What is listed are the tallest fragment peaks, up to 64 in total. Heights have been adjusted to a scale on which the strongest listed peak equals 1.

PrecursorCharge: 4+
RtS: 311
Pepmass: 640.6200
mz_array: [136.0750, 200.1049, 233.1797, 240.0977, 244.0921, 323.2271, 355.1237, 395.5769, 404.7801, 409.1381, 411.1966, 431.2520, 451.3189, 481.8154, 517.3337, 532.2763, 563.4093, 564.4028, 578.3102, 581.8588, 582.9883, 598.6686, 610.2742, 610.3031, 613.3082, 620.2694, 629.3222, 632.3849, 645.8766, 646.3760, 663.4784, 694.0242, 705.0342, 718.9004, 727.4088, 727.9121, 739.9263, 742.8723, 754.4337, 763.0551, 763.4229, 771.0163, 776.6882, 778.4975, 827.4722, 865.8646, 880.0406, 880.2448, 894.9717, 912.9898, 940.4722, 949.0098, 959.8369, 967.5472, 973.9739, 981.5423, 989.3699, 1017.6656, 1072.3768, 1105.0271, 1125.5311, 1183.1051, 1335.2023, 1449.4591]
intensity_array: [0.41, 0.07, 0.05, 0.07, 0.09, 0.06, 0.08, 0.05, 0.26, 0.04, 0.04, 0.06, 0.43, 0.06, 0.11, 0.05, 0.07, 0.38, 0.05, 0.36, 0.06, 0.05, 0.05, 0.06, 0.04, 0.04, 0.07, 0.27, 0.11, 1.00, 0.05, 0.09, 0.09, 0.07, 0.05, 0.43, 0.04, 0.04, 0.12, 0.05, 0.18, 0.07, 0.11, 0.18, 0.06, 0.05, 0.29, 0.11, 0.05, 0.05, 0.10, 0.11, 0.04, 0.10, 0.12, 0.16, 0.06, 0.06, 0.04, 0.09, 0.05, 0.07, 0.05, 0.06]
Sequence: [TMTpro]-K[TMTpro]APGAEEYAQQDVLK[TMTpro]
Chance of being right: 0.99
Modified residues: a TMTpro tag on the N-terminus, a TMTpro tag on K1 and a TMTpro tag on K15
Calculated mass: 2558.4526 Da
Precursor error: -0.7 ppm
Protein: 2',3'-cyclic-nucleotide 3'-phosphodiesterase (CNP, P09543)
Organism: Homo sapiens
Peptide ends: one end was not made by the enzyme
Order not fixed by the main ion series: K1-A2, P3-G4
Assigned peaks:
m/z 451.3189: y1+
m/z 564.4028: y2+
m/z 663.4784: y3+
m/z 778.4975: y4+
m/z 404.7801: b2++
m/z 481.8154: b4++
m/z 517.3337: b5++
m/z 581.8588: b6++
m/z 646.3760: b7++
m/z 727.9121: b8++
m/z 763.4229: b9++
m/z 949.0098: b12++
m/z 718.9004: b8-H2O++
m/z 754.4337: b9-H2O++
m/z 940.4722: b12-NH3++
m/z 244.0921: internal QD
m/z 136.0750: immonium Y

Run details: Organism of origin: Homo sapiens. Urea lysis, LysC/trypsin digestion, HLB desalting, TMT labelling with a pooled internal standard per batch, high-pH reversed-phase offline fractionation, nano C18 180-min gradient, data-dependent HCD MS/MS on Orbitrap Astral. Sample details: run type: fraction series; material: spinal cord tissue; extract: high-pH reversed-phase peptide fraction; fraction: 87. Digestion of the proteins employed trypsin. Spectra were acquired by HCD fragmentation; the instrument was Orbitrap Astral.